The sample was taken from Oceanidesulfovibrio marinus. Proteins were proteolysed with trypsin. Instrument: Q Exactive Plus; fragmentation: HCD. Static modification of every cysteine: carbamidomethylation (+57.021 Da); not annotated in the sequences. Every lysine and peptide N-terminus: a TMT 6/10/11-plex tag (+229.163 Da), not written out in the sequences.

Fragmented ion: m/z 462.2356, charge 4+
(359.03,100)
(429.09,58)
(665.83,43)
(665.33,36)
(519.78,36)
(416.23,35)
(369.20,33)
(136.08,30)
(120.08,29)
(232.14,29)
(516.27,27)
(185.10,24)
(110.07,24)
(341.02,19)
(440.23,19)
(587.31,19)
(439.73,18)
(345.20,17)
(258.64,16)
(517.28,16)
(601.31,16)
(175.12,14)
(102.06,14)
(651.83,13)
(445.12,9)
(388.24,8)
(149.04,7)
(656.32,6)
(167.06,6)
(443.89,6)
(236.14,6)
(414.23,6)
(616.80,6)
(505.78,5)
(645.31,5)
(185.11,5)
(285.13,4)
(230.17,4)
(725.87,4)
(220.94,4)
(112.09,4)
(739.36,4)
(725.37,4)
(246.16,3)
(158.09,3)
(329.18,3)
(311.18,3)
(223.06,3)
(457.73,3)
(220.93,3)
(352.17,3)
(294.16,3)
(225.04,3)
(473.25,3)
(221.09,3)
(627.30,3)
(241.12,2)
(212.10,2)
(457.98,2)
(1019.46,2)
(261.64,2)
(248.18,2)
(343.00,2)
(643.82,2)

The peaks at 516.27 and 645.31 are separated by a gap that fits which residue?
The spacing of 129.04 matches glutamate (E), whose residue mass is 129.04.

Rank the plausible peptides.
{"DATPGRPNYEFHGR": "firm"}

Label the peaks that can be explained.
102.06 = immonium E, 110.07 = immonium H, 112.09 = immonium R-NH3, 120.08 = immonium F, 136.08 = immonium Y, 158.09 = y1-NH3, 175.12 = y1, 185.10 = y3²⁺, 212.10 = PN internal, 230.17 = tag ion, 232.14 = y2, 258.64 = y4²⁺, 285.13 = FH internal, 311.18 = PGR internal, 345.20 = b1, 352.17 = y3-NH3, 369.20 = y3, 388.24 = a2, 414.23 = b6²⁺, 416.23 = b2, 443.89 = y11³⁺, 457.73 = precursor-H2O⁴⁺, 457.98 = precursor-NH3⁴⁺, 516.27 = y4, 517.28 = b3, 519.78 = b8²⁺, 601.31 = b9²⁺, 616.80 = y10²⁺, 627.30 = y5-H2O, 645.31 = y5, 656.32 = y11-H2O²⁺, 665.33 = y11²⁺, 665.83 = b10²⁺, 739.36 = b11²⁺, 1019.46 = y8

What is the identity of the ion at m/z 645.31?
You are looking at y5 at m/z 645.31, which corresponds to the last 5 residues (EFHGR), charge 1+.

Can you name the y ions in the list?
y1, y2, y3, y4, y5, y8, y10 and y11.

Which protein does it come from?
Rhodanese domain-containing protein (DQK91_09835, A0A6P1ZHS7), residues 228 to 241.